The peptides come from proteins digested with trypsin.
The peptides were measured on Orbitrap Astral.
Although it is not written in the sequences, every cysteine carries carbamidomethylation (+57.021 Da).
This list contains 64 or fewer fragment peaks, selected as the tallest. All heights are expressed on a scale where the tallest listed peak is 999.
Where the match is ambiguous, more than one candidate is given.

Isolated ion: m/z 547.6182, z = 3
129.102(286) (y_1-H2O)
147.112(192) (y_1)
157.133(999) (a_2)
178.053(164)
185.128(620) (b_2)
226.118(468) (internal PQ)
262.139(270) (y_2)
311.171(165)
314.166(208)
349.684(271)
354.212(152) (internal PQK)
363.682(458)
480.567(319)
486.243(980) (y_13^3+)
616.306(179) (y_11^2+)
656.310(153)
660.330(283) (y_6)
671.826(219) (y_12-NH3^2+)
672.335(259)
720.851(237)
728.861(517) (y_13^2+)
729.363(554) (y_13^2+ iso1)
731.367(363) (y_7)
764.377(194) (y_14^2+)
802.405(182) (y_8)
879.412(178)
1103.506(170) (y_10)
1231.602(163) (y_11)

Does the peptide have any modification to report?
No reportable modification.

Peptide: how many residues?
The peptide has 15 residues.

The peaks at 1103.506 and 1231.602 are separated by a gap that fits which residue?
Here the gap is 128.096, a match for lysine (K) with its residue mass of 128.095.

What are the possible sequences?
LAPQKDWAANQGVDK
Estimated confidence: almost certain